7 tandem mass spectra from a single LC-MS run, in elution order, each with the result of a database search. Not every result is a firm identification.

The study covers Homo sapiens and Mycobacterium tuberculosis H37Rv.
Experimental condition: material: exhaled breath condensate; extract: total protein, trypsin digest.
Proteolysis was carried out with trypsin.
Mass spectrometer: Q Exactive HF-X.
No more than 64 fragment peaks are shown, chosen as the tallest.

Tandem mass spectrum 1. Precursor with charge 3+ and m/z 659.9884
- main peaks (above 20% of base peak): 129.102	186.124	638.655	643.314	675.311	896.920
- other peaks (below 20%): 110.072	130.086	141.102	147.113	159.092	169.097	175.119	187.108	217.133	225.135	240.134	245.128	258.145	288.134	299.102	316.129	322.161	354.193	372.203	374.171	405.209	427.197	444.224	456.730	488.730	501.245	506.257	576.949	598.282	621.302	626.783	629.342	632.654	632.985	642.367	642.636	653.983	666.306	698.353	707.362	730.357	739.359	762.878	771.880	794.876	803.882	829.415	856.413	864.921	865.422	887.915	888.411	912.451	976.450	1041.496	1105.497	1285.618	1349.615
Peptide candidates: {"GKWEKPFEM(ox)K(cm)HTTER": 0.75}
Annotated peaks:
- 643.314: y5
- 675.311: y10^2+
- 186.124: b2
- 638.655: parent-CH4SO^3+
- 896.920: y13^2+
- 739.359: y11^2+
- 506.257: y4
- 865.422: y13-CH4SO^2+ 13C
- 175.119: y1
- 864.921: y13-CH4SO^2+
- 159.092: immonium W
- 372.203: b3
- 707.362: y11-CH4SO^2+
- 316.129: int WE
- 1349.615: y10
- 1285.618: y10-CH4SO
- 110.072: immonium H
- 803.882: y12^2+
- 598.282: y13^3+
- 501.245: b4
- 240.134: int EK-H2O
- 169.097: b2-NH3
- 829.415: y6
- 794.876: y12-H2O^2+
- 629.342: b5
- 771.880: y12-CH4SO^2+
- 653.983: parent-H2O^3+
- 405.209: y3
- 666.306: y10-H2O^2+
- 322.161: y5^2+
- 354.193: b3-H2O
- 888.411: y13-NH3^2+
- 912.451: y7-CH4SO
- 288.134: int WE-CO
- 444.224: int KWE
- 976.450: y7
- 1041.496: y8-CH4SO
- 488.730: y7^2+
- 374.171: int PFE
- 258.145: int EK
- 217.133: int PF-CO
- 730.357: y11-H2O^2+
- 456.730: y7-CH4SO^2+
- 887.915: y13-H2O^2+
- 245.128: int PF
- 626.783: y9^2+
- 1105.497: y8

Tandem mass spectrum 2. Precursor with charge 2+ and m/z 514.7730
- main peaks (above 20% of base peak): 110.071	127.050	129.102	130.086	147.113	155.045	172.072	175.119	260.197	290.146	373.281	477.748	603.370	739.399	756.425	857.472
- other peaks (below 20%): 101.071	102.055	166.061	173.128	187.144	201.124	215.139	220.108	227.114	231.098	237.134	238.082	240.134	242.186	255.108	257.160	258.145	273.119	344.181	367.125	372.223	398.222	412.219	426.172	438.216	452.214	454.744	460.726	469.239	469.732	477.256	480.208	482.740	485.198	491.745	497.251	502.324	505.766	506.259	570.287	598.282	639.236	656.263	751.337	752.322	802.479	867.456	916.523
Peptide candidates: {"GNTH(ox)TEILK": 0.90}
Formula: C43H73N13O16
Theoretical neutral mass: 1027.5298 Da
Matched intensity: 65%
Cleavages seen: 7 of 8
Order taken from the database: G1-N2
Annotated peaks:
- 147.113: y1
- 129.102: y1-H2O
- 857.472: y7
- 130.086: y1-NH3
- 260.197: y2
- 172.072: b2
- 110.071: immonium H
- 603.370: y5
- 739.399: y6-NH3
- 155.045: b2-NH3
- 756.425: y6
- 477.748: y8-NH3^2+
- 373.281: y3
- 255.108: b3-H2O
- 477.256: y8-H2O^2+
- 273.119: b3
- 506.259: parent-NH3^2+
- 102.055: immonium E
- 344.181: int TEI
- 485.198: int TH(ox)TE
- 639.236: b6-NH3
- 502.324: y4
- 231.098: int TE
- 505.766: parent-H2O^2+
- 242.186: y2-H2O
- 752.322: b7-NH3
- 656.263: b6
- 426.172: b4
- 751.337: b7-H2O

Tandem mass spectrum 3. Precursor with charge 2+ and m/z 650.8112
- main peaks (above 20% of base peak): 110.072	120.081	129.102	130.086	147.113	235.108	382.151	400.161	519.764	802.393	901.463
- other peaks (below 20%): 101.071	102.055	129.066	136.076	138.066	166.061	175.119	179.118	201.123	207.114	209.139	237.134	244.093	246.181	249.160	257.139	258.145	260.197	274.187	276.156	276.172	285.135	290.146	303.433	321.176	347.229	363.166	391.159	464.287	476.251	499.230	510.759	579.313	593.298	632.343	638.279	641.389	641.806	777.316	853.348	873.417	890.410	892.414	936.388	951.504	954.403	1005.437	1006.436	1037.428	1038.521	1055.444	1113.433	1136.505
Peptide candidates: {"DFHVD(-h2o)EQTTVK": 0.55, "DFHVDE(-h2o)QTTVK": 0.25, "DFHVDEQT(-h2o)TVK": 0.10}
The doubt is over which residue is modified.
Annotated peaks, assuming the first:
- 519.764: y9^2+
- 110.072: immonium H
- 129.102: y1-H2O
- 901.463: y8
- 147.113: y1
- 400.161: b3
- 802.393: y7
- 130.086: y1-NH3
- 120.081: immonium F
- 382.151: b3-H2O
- 235.108: a2
- 593.298: y10^2+
- 246.181: y2
- 1038.521: y9
- 237.134: int HV
- 285.135: int FH
- 1037.428: b9-H2O
- 853.348: b7
- 209.139: int HV-CO
- 936.388: b8-H2O
- 101.071: immonium Q
- 347.229: y3
- 102.055: immonium E
- 641.806: parent-H2O^2+
- 1055.444: b9
- 201.123: int TV
- 1136.505: b10-H2O
- 510.759: y9-H2O^2+
- 954.403: b8
- 499.230: b4
- 257.139: int FH-CO

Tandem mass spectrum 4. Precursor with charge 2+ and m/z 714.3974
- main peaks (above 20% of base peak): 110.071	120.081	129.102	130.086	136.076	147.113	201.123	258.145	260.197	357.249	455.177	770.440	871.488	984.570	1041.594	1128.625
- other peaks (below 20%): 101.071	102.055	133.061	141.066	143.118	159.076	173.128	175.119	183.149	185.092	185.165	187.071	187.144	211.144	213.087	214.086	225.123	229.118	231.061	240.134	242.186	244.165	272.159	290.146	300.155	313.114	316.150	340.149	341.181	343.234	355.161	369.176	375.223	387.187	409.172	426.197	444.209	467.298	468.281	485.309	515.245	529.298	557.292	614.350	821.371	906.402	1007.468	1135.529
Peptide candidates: {"ADLSGITK(fo)EQPLK": 0.90}
Formula: C62H106N16O22
Theoretical neutral mass: 1426.7668 Da
Matched intensity: 72%
Cleavages seen: 11 of 12
Order taken from the database: A1-D2
Annotated peaks:
- 871.488: y7
- 129.102: y1-H2O
- 260.197: y2
- 147.113: y1
- 1128.625: y10
- 357.249: y3
- 1041.594: y9
- 130.086: y1-NH3
- 770.440: y6
- 258.145: int TK(fo)
- 201.123: int LS
- 984.570: y8
- 468.281: y4-NH3
- 187.071: b2
- 387.187: b4
- 300.155: b3
- 614.350: y5
- 173.128: int LS-CO
- 240.134: int TK(fo)-H2O
- 444.209: b5
- 467.298: y4-H2O
- 426.197: b5-H2O
- 485.309: y4
- 101.071: immonium Q
- 515.245: int TK(fo)EQ
- 355.161: int EQP
- 369.176: b4-H2O
- 159.076: a2
- 102.055: immonium E
- 183.149: int PL-CO
- 316.150: int DLS
- 242.186: y2-H2O
- 211.144: int PL
- 557.292: b6
- 229.118: int DL
- 529.298: a6
- 272.159: a3

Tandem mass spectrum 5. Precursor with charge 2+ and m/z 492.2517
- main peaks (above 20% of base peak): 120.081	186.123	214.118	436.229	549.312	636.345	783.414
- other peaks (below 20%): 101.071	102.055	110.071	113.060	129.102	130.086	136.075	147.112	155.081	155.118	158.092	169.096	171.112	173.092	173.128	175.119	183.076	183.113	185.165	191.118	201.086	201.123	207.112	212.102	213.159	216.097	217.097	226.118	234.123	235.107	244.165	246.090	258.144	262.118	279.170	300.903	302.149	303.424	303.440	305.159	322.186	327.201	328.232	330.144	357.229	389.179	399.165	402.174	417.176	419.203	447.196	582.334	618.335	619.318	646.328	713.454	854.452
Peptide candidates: {"EAFSINFR": 0.99}
Formula: C45H66N12O13
Theoretical neutral mass: 982.4872 Da
Matched intensity: 65%
Cleavages seen: 7 of 7
Order taken from the database: none
Annotated peaks:
- 120.081: immonium F
- 636.345: y5
- 436.229: y3
- 783.414: y6
- 549.312: y4
- 173.092: a2
- 175.119: y1
- 201.086: b2
- 207.112: int FS-CO
- 173.128: int SI-CO
- 183.076: b2-H2O
- 102.055: a1
- 322.186: y2
- 201.123: int SI
- 419.203: y3-NH3
- 217.097: int FS-H2O
- 235.107: int FS
- 158.092: y1-NH3
- 234.123: int NF-CO
- 330.144: b3-H2O
- 854.452: y7
- 417.176: b4-H2O
- 305.159: y2-NH3
- 619.318: y5-NH3
- 618.335: y5-H2O
- 262.118: int NF
- 183.113: int SI-H2O

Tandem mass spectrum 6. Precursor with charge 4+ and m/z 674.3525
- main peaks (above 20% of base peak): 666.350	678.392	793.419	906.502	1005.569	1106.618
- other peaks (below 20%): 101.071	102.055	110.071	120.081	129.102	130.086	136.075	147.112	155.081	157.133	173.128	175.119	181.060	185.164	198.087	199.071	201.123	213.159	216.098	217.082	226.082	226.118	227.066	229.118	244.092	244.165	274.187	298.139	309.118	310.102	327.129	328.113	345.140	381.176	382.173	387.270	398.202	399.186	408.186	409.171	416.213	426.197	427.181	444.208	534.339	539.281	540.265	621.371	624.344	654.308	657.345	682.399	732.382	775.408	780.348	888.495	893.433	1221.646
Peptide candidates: {"AVEHLDDLPGALSELSDLHAHK(cm)LR": 0.35}
Annotated peaks:
- 175.119: y1
- 732.382: y12^2+
- 893.433: b8
- 110.071: immonium H
- 780.348: b7
- 682.399: y5
- 624.344: y10^2+
- 102.055: immonium E

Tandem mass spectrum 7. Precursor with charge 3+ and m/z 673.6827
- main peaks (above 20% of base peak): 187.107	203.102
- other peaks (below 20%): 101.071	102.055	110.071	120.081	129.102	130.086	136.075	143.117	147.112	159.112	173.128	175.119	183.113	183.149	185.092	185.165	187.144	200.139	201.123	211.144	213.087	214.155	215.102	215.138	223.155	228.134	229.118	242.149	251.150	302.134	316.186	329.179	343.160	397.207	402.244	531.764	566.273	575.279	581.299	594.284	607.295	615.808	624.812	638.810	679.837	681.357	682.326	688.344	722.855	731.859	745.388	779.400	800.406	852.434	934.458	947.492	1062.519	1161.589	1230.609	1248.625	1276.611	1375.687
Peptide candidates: {"DVPDHKELNLDVSIQLPS": 0.90}
Formula: C88H143N23O31
Theoretical neutral mass: 2018.0320 Da
Matched intensity: 70%
Cleavages seen: 8 of 17
Order taken from the database: D1-V2, P3-L8, N9-L10, I14-Q15, P17-S18
Annotated peaks:
- 203.102: y2
- 187.107: a2
- 110.071: immonium H
- 722.855: b13-H2O^2+
- 101.071: immonium Q
- 173.128: int SI-CO
- 215.102: b2
- 201.123: int SI
- 581.299: b10^2+
- 316.186: y3
- 638.810: b11^2+
- 242.149: int IQ
- 1161.589: b10
- 228.134: int LN
- 731.859: b13^2+
- 185.092: y2-H2O
- 688.344: b12^2+
- 229.118: int LD
- 1276.611: b11
- 329.179: int SIQ
- 213.087: int PD
- 1248.625: a11
- 211.144: int LP
- 302.134: int DVS
- 343.160: int NLD
- 1375.687: b12
- 183.149: int LP-CO
- 934.458: b8
- 102.055: immonium E
- 200.139: int LN-CO
- 214.155: int IQ-CO
- 852.434: b15^2+
- 679.837: b12-NH3^2+
- 779.400: b14-H2O^2+
- 183.113: int SI-H2O